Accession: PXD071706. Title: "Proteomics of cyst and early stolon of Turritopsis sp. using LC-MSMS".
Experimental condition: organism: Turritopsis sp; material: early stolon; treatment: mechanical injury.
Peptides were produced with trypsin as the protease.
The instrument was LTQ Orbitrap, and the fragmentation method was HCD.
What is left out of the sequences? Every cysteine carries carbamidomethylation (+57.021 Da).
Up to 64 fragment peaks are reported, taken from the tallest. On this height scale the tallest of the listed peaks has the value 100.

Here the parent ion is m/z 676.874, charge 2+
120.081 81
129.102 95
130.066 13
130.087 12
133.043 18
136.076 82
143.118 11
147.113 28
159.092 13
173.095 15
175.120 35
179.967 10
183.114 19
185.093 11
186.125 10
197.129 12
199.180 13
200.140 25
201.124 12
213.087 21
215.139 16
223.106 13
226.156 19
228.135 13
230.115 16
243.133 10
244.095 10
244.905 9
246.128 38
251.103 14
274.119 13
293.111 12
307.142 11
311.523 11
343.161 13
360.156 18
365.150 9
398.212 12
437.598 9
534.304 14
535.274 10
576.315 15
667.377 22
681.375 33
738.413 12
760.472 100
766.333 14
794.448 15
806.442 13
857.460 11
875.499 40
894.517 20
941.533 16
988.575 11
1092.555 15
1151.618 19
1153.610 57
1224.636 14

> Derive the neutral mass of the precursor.
1351.733 Da, i.e. (m/z − 1.00728) × 2.

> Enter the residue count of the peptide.
11 residues in total.

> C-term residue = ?
Arginine, R.

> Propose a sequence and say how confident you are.
KAPDFLFYVPR
Confidence: 0.99

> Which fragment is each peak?
175.12 [y1], 534.30 [y4], 681.38 [y5], 794.45 [y6], 941.53 [y7], 1153.61 [y9], 1224.64 [y10], 200.14 [b2], 183.11 [b2-NH3], 360.16 [int PDF], 120.08 [immonium F], 136.08 [immonium Y]

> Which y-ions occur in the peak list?
y1, y4, y5, y6, y7, y9 and y10.

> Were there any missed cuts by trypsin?
1 skipped, after K1.

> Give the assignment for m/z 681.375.
m/z 681.375, ion y5, the last 5 residues (FYVPR), charge 1+.

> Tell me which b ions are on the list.
b2.